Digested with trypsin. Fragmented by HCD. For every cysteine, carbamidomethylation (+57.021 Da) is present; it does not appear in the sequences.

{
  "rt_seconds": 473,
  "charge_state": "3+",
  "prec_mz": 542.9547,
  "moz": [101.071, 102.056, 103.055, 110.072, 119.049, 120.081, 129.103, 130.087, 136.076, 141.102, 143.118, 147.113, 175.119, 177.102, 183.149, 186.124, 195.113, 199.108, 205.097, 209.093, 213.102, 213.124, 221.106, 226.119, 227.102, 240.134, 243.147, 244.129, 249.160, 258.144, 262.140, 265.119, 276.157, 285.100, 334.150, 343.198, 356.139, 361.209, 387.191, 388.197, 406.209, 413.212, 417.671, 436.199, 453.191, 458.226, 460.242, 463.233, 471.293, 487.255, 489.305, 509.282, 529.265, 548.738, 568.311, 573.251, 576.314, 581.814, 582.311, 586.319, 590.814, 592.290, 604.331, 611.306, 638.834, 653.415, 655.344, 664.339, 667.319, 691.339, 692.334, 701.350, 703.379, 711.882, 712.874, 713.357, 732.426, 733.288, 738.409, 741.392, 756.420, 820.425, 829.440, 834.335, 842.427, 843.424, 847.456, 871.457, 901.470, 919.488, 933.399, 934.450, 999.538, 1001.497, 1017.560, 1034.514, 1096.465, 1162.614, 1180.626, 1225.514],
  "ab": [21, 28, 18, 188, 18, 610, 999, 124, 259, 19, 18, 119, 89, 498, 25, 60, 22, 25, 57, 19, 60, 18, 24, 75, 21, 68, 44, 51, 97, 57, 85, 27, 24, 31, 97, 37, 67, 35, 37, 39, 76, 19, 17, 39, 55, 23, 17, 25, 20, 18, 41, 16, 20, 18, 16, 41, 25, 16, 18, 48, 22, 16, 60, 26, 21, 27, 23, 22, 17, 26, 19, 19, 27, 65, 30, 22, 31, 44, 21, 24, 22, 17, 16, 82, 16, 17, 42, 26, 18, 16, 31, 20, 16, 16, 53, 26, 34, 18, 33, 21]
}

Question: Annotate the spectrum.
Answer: [(147.113, "y1"), (262.140, "y2"), (361.209, "y3"), (489.305, "y4"), (604.331, "y5"), (732.426, "y6"), (847.456, "y7"), (1017.560, "y9"), (509.282, "y9++"), (1180.626, "y10"), (590.814, "y10++"), (711.882, "y13++"), (205.097, "b2"), (667.319, "b7"), (129.103, "y1-H2O"), (130.087, "y1-NH3"), (244.129, "y2-H2O"), (343.198, "y3-H2O"), (471.293, "y4-H2O"), (586.319, "y5-H2O"), (829.440, "y7-H2O"), (1162.614, "y10-H2O"), (581.814, "y10-H2O++"), (592.290, "b6-H2O"), (177.102, "a2"), (186.124, "GK internal"), (243.147, "GGK internal"), (406.209, "GGKY internal"), (458.226, "DKVD internal"), (487.255, "DKDK internal"), (120.081, "immonium F"), (136.076, "immonium Y"), (582.311, "y10-H2O++ isotope")]

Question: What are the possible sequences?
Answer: GFGGKYGIDKDKVDK (confidence 99%)

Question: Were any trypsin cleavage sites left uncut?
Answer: 3 in total, after K5, K10 and K12.

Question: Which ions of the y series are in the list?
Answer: y1, y2, y3, y4, y5, y6, y7, y9, y10 and y13.